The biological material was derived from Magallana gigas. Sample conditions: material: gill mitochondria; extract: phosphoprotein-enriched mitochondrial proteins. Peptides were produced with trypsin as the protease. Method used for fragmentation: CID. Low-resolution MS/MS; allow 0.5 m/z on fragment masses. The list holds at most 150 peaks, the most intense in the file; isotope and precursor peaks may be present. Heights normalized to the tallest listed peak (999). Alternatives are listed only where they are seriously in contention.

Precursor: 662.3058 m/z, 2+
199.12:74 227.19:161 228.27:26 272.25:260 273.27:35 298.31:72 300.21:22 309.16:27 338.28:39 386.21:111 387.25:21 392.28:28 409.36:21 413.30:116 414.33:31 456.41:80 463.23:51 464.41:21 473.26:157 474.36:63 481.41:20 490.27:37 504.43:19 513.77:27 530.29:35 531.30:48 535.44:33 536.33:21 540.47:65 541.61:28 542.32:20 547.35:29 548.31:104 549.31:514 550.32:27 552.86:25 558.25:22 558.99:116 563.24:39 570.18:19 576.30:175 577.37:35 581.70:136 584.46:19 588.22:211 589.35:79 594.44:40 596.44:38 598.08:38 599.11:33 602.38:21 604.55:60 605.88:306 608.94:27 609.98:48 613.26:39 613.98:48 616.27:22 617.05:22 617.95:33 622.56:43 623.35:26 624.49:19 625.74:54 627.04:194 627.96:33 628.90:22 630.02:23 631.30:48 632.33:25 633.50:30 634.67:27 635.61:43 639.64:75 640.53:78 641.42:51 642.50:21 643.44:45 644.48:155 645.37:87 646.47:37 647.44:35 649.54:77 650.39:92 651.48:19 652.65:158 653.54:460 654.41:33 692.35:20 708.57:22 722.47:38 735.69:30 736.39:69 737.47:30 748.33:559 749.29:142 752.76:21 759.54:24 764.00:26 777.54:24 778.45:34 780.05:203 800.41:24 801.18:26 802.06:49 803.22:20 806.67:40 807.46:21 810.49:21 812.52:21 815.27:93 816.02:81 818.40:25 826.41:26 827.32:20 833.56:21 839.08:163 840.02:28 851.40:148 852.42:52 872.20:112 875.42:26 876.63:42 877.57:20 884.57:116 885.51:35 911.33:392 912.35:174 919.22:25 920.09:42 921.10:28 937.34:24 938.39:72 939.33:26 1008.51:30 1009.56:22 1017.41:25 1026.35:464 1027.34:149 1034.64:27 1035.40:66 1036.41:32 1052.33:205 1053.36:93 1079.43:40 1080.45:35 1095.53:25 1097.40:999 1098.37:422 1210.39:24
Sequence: ILADYC(cam)DSNPR
Chance of being right: 99%
Formula: C55H86N16O20S
Intensity explained: 59%
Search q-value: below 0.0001
Neutral mass: 1322.597 Da
Residues the ladder does not order: P10-R11
Fragment ions:
227.19	b2
272.25	y2
298.31	b3
386.21	y3
387.25	y3 13C
413.30	b4
414.33	b4 13C
473.26	y4
474.36	y4 13C
548.31	a5
549.31	y9^2
558.25	b5-H2O
570.18	y5-H2O
576.30	b5
577.37	b5 13C
588.22	y5
589.35	y5 13C
605.88	y10^2
653.54	p-H2O^2
736.39	b6
737.47	b6 13C
748.33	y6
749.29	y6 13C
851.40	b7
852.42	b7 13C
911.33	y7
912.35	y7 13C
938.39	b8
939.33	b8 13C
1026.35	y8
1027.34	y8 13C
1035.40	b9-NH3
1036.41	b9-NH3 13C
1052.33	b9
1053.36	b9 13C
1079.43	y9-H2O
1097.40	y9
1098.37	y9 13C